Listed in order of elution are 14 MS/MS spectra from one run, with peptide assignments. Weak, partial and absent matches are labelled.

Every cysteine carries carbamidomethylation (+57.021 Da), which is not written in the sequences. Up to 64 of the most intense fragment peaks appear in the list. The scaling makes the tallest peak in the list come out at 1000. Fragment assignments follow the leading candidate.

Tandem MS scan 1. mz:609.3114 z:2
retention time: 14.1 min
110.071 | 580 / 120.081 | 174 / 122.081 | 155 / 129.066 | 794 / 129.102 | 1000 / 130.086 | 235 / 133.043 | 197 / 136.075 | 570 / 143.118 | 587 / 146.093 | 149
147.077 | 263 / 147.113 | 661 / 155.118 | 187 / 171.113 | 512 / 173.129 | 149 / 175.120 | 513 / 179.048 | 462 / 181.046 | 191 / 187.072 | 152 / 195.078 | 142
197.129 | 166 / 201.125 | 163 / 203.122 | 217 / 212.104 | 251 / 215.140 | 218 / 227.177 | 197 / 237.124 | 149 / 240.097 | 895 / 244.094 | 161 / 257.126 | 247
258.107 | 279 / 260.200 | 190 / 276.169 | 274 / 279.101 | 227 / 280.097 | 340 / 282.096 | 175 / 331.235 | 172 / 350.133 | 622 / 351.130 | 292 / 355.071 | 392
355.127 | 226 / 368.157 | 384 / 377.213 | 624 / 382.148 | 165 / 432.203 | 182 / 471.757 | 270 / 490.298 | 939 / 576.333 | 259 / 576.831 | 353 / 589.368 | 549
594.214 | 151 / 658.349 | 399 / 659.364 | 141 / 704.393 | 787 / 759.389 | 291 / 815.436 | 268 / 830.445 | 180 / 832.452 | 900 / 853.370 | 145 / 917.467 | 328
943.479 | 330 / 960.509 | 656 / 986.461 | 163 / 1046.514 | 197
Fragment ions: 175.120 = y1 +R | 658.349 = y6 | 759.389 = y7 +T | 830.445 = y8 +A | 917.467 = y9 +S | 1046.514 = y10 +E | 171.113 = b2 +AV | 143.118 = a2
Top hit: AVESATPDTAVR at M+1
Probability: 0.90

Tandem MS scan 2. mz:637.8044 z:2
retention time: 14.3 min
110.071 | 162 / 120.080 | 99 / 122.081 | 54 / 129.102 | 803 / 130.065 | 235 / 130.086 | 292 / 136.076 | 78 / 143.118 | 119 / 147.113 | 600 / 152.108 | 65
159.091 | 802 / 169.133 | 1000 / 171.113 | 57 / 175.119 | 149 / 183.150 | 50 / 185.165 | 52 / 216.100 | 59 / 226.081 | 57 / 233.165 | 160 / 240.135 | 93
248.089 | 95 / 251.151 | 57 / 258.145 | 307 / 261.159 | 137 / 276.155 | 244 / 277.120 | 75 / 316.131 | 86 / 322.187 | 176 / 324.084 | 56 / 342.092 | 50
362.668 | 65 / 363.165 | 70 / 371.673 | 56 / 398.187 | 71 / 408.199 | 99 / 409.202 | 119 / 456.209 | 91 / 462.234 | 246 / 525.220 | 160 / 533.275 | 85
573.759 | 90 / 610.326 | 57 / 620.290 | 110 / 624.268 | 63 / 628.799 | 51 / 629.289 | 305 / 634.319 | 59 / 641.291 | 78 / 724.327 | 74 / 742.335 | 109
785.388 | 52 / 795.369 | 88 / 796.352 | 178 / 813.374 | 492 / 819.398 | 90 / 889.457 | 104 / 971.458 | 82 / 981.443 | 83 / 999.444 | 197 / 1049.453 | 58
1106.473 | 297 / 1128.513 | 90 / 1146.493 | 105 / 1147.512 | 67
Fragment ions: none
Top hit: not identified

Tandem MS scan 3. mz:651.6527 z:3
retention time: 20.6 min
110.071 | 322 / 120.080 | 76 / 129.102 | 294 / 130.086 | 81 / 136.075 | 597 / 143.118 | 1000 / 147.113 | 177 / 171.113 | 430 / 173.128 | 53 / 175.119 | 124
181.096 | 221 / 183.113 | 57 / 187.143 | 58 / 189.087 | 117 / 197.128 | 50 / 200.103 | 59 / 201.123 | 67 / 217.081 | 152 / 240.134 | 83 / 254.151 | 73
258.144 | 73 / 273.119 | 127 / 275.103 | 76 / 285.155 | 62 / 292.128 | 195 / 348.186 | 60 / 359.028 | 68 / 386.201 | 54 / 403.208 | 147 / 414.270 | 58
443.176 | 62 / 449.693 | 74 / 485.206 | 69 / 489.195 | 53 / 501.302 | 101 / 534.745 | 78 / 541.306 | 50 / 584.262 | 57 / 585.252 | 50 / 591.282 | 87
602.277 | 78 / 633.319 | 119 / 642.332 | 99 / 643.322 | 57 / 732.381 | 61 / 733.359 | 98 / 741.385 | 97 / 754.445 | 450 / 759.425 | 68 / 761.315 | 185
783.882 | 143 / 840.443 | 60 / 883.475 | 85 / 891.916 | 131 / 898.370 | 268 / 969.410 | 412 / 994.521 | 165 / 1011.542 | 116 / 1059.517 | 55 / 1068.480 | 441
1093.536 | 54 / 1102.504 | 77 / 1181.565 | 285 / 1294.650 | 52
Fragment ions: 147.113 = y1 +K | 348.186 = y3 +NS | 633.319 = y6 +EGV | 732.381 = y7 +V | 201.123 = b2 +IS | 129.102 = y1-H2O | 130.086 = y1-NH3 | 183.113 = b2-H2O | 254.151 = b3-H2O | 173.128 = a2 | 110.071 = immonium H | 136.075 = immonium Y
Top hit: ISAVHPDHAYEVEGVNSK at M+1
Probability: 0.70

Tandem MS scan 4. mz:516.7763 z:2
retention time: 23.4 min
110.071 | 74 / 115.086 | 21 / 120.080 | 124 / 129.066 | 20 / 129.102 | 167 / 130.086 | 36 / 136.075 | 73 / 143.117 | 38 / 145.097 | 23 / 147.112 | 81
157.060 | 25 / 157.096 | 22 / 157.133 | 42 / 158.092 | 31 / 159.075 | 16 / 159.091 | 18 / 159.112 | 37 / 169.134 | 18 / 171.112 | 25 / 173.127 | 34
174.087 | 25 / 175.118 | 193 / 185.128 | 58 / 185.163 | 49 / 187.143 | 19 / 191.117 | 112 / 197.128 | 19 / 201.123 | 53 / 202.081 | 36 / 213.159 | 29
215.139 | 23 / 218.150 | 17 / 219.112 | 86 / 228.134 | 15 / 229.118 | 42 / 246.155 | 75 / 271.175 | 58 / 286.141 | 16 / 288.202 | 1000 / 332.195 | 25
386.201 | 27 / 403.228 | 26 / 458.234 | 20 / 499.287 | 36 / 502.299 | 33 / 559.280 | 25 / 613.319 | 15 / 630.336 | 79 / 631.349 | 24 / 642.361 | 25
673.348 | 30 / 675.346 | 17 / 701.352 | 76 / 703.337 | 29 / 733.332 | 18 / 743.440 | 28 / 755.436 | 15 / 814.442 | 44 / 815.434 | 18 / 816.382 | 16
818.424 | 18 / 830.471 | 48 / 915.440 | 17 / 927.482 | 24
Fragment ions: 175.118 = y1 +R | 246.155 = y2 +A | 458.234 = y4 +PD | 559.280 = y5 +T | 701.352 = y7 +AA | 814.442 = y8 +L | 219.112 = b2 +AF | 332.195 = b3 +L | 403.228 = b4 +A | 158.092 = y1-NH3 | 191.117 = a2 | 120.080 = immonium F
Top hit: AFLAATPDAR
Probability: 0.90

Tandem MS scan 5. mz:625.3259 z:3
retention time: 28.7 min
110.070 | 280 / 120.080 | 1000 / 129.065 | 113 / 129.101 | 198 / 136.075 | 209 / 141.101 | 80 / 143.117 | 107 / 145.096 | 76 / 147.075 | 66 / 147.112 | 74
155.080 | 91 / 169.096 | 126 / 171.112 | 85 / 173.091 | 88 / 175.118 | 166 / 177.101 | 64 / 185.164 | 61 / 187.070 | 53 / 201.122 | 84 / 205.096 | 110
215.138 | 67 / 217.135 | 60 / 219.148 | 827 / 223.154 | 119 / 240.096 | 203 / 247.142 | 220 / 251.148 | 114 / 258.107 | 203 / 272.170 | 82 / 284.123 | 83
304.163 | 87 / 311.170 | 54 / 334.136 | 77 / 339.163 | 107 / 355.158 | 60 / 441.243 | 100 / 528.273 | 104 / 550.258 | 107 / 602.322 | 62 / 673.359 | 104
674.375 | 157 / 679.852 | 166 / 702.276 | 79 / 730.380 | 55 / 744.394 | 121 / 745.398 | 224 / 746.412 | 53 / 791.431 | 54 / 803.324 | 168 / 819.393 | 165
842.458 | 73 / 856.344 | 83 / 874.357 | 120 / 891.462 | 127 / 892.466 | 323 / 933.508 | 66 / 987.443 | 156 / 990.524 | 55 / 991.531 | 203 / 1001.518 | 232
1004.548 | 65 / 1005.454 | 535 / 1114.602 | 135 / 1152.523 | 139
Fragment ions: 175.118 = y1 +R | 550.258 = y4 +PYD | 791.431 = y6 +LK | 933.508 = y8 +AA | 1004.548 = y9 +A | 679.852 = y12++ +PEQ | 730.380 = y13++ +T | 173.091 = b2 +AT | 1114.602 = y10-H2O | 155.080 = b2-H2O | 284.123 = b3-H2O | 145.096 = a2 | 136.075 = immonium Y
Top hit: ATELTPEQAAALKPYDR
Probability: 0.90

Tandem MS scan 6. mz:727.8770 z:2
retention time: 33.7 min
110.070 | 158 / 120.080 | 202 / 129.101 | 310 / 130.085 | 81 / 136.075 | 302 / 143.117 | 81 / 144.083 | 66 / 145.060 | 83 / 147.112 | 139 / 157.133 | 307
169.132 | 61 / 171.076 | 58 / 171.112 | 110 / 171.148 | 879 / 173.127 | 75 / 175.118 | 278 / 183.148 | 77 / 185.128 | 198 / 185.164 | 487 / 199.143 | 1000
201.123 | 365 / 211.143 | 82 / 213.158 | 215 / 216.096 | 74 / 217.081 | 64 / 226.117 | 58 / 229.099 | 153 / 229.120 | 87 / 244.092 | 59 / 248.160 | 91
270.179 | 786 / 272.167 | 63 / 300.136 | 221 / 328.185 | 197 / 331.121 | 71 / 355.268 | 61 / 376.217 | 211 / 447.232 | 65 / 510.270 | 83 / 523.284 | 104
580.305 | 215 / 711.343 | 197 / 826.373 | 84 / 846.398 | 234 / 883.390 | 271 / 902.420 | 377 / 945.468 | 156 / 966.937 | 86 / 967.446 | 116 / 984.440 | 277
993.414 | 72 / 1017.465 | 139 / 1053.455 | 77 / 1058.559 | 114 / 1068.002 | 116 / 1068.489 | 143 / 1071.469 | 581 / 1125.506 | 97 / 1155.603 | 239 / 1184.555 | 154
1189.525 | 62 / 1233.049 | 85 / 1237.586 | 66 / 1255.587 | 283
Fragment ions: 147.112 = y1 +K | 248.160 = y2 +T | 376.217 = y4 +GA | 523.284 = y5 +F | 580.305 = y6 +G | 711.343 = y7 +M | 826.373 = y8 +D | 883.390 = y9 +G | 984.440 = y10 +T | 1071.469 = y11 +S | 1184.555 = y12 +L | 1255.587 = y13 +A | 199.143 = b2 +VV | 270.179 = b3 +A | 129.101 = y1-H2O | 130.085 = y1-NH3 | 1053.455 = y11-H2O | 1237.586 = y13-H2O | 171.148 = a2 | 143.117 = int. VA-CO | 157.133 = int. AL-CO | 171.112 = int. VA | 173.127 = int. LS-CO | 185.128 = int. AL | 201.123 = int. LS | 120.080 = immonium F
Top hit: VVALSTGDMGFGATK at M+1
Probability: 0.99

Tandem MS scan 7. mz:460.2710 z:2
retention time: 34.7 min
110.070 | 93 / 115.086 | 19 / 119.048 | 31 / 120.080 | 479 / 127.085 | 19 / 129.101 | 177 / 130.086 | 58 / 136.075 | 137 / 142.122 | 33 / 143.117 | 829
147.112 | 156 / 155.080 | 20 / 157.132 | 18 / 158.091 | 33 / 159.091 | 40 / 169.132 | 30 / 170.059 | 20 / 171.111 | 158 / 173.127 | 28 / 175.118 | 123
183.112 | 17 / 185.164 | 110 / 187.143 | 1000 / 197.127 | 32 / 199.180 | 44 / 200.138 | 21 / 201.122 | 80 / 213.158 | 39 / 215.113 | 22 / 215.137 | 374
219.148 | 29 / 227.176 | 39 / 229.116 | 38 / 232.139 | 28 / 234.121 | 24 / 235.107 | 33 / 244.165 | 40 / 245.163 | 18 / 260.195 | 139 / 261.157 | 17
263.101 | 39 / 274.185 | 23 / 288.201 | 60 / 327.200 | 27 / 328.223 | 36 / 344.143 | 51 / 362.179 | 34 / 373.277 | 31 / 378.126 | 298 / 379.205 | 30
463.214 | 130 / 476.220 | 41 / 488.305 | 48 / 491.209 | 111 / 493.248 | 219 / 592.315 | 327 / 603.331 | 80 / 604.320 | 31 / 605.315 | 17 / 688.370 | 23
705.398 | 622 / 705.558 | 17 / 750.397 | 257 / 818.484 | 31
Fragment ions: 175.118 = y1 +R | 232.139 = y2 +G | 379.205 = y3 +F | 493.248 = y4 +N | 592.315 = y5 +V | 705.398 = y6 +L | 818.484 = y7 +L | 215.137 = b2 +TL | 328.223 = b3 +L | 158.091 = y1-NH3 | 215.113 = y2-NH3 | 362.179 = y3-NH3 | 476.220 = y4-NH3 | 688.370 = y6-NH3 | 197.127 = b2-H2O | 187.143 = a2 | 185.164 = int. LV-CO | 199.180 = int. LL-CO | 213.158 = int. LV | 227.176 = int. LL | 327.200 = int. LVN | 120.080 = immonium F
Top hit: TLLVNFGR
Probability: 0.99

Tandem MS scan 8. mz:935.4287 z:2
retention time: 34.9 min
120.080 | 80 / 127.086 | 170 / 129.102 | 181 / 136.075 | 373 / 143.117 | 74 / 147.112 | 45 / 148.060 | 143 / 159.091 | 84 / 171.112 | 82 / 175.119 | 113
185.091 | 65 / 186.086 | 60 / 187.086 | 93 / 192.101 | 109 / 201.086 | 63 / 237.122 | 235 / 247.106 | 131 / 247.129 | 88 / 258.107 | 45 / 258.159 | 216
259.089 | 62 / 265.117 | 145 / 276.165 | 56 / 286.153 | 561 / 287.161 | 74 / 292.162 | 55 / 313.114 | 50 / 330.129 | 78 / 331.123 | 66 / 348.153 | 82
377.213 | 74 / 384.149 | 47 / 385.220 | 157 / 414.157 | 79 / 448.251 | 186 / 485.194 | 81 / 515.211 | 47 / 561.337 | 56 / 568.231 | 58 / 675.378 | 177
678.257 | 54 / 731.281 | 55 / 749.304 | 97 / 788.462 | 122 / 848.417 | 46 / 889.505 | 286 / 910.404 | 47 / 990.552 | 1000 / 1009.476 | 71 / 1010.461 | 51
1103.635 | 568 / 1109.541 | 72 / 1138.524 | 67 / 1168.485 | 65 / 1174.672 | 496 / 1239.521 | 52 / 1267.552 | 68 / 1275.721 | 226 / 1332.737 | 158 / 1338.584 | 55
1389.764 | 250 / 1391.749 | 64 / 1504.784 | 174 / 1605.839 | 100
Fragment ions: 148.060 = y1 +E | 247.129 = y2 +V | 286.153 = b2 +VW | 385.220 = b3 +V | 848.417 = b7 | 1109.541 = b9 +NF | 258.159 = a2 | 330.129 = int. EEA | 448.251 = int. VYKG | 120.080 = immonium F | 136.075 = immonium Y | 159.091 = immonium W
Top hit: VWVYKGDNFGQEEAVE
Probability: 0.70

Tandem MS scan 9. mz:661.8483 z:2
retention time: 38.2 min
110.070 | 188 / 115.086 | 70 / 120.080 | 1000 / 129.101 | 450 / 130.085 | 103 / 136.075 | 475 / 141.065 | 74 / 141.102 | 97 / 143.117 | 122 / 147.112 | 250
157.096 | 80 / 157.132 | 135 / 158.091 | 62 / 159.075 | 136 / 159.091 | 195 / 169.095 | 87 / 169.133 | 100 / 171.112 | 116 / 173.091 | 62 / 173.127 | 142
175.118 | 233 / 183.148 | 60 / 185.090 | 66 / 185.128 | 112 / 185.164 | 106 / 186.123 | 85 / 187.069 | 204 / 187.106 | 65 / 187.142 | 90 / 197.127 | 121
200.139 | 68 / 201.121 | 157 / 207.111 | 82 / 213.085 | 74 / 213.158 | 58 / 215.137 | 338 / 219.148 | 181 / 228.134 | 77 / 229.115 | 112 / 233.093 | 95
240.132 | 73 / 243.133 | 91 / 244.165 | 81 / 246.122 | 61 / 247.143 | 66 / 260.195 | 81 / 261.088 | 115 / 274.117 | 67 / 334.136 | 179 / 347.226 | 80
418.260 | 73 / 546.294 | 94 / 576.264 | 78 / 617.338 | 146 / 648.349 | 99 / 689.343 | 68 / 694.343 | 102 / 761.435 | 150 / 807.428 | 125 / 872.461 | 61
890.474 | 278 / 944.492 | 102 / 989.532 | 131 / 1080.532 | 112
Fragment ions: 147.112 = y1 +K | 260.195 = y2 +L | 347.226 = y3 +S | 418.260 = y4 +A | 648.349 = y6 +TE | 761.435 = y7 +L | 890.474 = y8 +E | 989.532 = y9 +V | 187.069 = b2 +GE | 334.136 = b3 +F | 129.101 = y1-H2O | 130.085 = y1-NH3 | 872.461 = y8-H2O | 159.075 = a2 | 120.080 = immonium F
Top hit: GEFVELTEASLK
Probability: 0.99

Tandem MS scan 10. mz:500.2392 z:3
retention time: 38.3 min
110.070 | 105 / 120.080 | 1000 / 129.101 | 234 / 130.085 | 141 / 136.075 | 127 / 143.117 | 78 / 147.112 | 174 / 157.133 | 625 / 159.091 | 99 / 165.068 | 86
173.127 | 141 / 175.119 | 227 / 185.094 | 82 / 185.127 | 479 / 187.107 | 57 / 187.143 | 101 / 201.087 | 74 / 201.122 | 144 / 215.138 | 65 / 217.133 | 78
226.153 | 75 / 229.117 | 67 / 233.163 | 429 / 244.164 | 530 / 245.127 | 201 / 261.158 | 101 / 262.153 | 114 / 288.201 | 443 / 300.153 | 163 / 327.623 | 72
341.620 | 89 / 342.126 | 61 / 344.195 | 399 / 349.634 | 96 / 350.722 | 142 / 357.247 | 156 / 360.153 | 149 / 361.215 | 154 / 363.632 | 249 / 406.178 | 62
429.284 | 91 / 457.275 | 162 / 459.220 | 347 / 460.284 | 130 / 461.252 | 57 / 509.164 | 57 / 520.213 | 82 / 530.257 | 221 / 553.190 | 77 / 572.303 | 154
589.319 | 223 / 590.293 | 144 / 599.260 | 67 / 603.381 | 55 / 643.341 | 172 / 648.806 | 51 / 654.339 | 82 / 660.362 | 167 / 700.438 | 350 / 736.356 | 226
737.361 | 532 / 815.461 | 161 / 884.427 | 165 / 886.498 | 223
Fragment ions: 175.119 = y1 +R | 262.153 = y2 +S | 361.215 = y3 +V | 460.284 = y4 +V | 589.319 = y5 +E | 660.362 = y6 +A | 599.260 = y11++ | 648.806 = y12++ +V | 245.127 = y2-NH3 | 344.195 = y3-NH3 | 572.303 = y5-NH3 | 643.341 = y6-NH3 | 185.094 = b2-H2O
Top hit: TTVGAEEIAEVVSR, carrying a calcium ion in place of two protons (+37.947 Da) at an undetermined site
Probability: 0.90

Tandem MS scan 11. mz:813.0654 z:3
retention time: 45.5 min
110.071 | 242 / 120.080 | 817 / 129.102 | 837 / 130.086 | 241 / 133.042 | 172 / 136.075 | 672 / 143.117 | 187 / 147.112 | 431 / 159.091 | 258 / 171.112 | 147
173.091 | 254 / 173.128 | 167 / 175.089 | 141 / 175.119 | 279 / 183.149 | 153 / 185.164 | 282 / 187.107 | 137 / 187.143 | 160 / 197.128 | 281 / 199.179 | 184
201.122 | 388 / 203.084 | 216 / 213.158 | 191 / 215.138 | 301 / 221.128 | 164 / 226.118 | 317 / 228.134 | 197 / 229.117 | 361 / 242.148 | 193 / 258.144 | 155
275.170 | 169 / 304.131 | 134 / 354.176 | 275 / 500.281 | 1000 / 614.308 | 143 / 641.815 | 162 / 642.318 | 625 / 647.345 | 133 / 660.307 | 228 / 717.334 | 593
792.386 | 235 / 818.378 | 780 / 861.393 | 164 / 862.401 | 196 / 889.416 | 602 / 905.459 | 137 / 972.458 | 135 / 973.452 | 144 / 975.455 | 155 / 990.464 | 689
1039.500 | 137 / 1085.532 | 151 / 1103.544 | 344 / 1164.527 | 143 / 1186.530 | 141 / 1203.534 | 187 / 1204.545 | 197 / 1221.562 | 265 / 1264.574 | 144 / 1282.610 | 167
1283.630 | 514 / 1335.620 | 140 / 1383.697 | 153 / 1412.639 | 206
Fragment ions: 147.112 = y1 +K | 275.170 = y2 +Q | 500.281 = y4 +PQ | 660.307 = y5 +C | 717.334 = y6 +G | 818.378 = y7 +T | 889.416 = y8 +A | 990.464 = y9 +T | 1103.544 = y10 +L | 203.084 = b2 +MA | 304.131 = b3 +T | 1164.527 = b12 | 1221.562 = b13 +G | 129.102 = y1-H2O | 130.086 = y1-NH3 | 258.144 = y2-NH3 | 972.458 = y9-H2O | 1085.532 = y10-H2O | 861.393 = b9-H2O | 975.455 = b10-NH3 | 1203.534 = b13-H2O | 175.089 = a2 | 143.117 = int. GI-CO | 171.112 = int. GI | 173.091 = int. AT | 173.128 = int. SI-CO | 187.143 = int. LT-CO | 197.128 = int. LT-H2O | 201.122 = int. SI | 215.138 = int. LT | 226.118 = int. PQ | 228.134 = int. GGI | 229.117 = int. IN(deam) | 354.176 = int. PQQ | 120.080 = immonium F | 133.042 = immonium C(cam) | 1204.545 = b13-H2O isotope
Top hit: MATFGGNSIIN(deam)GGILTATGCPQQK
Probability: 0.85
Competing matches: MATFGGN(deam)SIINGGILTATGCPQQK (prob. 0.05)
The fragments leave the site open.

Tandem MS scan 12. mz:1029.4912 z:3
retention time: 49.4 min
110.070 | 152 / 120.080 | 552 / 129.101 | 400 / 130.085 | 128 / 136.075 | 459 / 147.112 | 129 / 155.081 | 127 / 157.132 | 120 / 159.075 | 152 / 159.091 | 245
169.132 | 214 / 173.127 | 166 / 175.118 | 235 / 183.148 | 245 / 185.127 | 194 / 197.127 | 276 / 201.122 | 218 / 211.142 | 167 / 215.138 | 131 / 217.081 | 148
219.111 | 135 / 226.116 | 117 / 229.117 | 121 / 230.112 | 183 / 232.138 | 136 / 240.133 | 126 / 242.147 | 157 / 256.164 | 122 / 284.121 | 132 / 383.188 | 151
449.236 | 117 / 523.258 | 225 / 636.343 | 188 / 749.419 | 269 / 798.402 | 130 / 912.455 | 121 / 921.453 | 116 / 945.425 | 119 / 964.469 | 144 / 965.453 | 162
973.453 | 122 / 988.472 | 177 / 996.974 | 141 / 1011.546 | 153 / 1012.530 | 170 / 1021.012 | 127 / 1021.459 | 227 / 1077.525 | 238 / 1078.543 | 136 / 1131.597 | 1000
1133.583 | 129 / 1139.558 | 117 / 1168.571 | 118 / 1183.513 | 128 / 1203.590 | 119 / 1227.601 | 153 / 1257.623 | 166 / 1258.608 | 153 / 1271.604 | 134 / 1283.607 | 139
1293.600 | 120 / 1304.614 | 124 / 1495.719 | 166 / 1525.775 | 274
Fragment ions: 175.118 = y1 +R | 232.138 = y2 +G | 523.258 = y4 +YQ | 636.343 = y5 +L | 749.419 = y6 +I | 1131.597 = y10 | 185.127 = b2 +AI | 256.164 = b3 +A | 996.974 = y19-H2O++ | 157.132 = a2 | 226.116 = int. APG | 230.112 = int. AGT | 284.121 = int. PGE | 383.188 = int. PGEV | 120.080 = immonium F | 136.075 = immonium Y
Top hit: AIAAGANAVM(ox)MGGMFAGTDEAPGEVILYQGR at M+2
Probability: 0.35
Competing matches: AIAAGANAVMM(ox)GGMFAGTDEAPGEVILYQGR at M+2 (prob. 0.25); AIAAGANAVMMGGM(ox)FAGTDEAPGEVILYQGR at M+2 (prob. 0.25); AIAAGAN(deam)AVMM(ox)GGMFAGTDEAPGEVILYQGR at M+1 (prob. 0.05)

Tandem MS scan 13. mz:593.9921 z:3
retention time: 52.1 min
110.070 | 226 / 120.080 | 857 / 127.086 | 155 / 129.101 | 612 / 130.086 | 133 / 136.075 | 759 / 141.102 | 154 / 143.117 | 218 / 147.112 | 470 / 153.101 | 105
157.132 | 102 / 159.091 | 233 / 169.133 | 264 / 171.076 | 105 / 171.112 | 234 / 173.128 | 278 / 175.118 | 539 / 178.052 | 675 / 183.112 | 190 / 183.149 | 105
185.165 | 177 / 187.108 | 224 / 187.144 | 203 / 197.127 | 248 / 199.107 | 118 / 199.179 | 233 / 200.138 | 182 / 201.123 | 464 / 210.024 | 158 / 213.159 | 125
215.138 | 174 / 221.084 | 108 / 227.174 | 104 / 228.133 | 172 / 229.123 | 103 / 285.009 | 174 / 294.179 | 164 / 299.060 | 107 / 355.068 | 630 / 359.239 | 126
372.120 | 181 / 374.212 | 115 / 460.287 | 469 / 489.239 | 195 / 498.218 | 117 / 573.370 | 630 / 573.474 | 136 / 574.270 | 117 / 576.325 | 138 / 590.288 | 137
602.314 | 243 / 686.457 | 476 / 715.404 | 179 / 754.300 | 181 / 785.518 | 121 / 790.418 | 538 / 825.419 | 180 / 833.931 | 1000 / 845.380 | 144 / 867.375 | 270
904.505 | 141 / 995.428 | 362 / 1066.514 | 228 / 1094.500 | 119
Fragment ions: 175.118 = y1 +R | 359.239 = y3 +LA | 460.287 = y4 +T | 573.370 = y5 +L | 686.457 = y6 +L | 785.518 = y7 +V | 576.325 = y10++ +TD(na)Q | 790.418 = y14++ | 833.931 = y15++ +S | 201.123 = b2 +IS | 867.375 = b8 | 995.428 = b9 +Q | 1094.500 = b10 +V | 825.419 = y15-NH3++ | 183.112 = b2-H2O | 173.128 = a2 | 1066.514 = a10
Top hit: ISSNNLTDQVLLTLAR with a sodium ion in place of a proton (+21.982 Da) (unlocalised)
Probability: 0.90

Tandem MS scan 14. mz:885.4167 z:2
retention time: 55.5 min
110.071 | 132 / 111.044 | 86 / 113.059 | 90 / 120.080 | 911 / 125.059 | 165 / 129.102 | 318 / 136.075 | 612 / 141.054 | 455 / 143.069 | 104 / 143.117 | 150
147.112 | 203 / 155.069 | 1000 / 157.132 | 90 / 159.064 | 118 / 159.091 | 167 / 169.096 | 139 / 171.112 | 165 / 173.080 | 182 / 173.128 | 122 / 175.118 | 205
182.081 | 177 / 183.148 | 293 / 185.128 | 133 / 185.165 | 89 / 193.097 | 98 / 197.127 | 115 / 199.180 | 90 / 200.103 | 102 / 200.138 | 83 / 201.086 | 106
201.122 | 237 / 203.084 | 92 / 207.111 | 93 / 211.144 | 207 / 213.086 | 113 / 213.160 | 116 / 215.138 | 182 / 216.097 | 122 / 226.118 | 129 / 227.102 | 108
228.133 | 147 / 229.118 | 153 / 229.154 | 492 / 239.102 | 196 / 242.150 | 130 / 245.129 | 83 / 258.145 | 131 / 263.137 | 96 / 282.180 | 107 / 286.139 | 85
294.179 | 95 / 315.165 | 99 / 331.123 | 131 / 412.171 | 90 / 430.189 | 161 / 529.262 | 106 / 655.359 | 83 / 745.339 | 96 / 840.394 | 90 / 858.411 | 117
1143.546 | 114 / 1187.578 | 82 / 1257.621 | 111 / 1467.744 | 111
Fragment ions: 182.081 = y1 +Y | 239.102 = y2 +G | 216.097 = b3 +SGA | 331.123 = b4 +D | 430.189 = b5 +V | 529.262 = b6 +V | 745.339 = b8 +DT | 858.411 = b9 +L | 1143.546 = b12 +LDG | 840.394 = b9-H2O | 136.075 = immonium Y
Top hit: SGADVVDTLLDGMSAVGY
Probability: 0.98

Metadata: Sample details: organism: human gut metagenome; material: feces (ex vivo cultured gut microbiota). Enzyme: trypsin. Measured on Orbitrap Exploris 480 (HCD).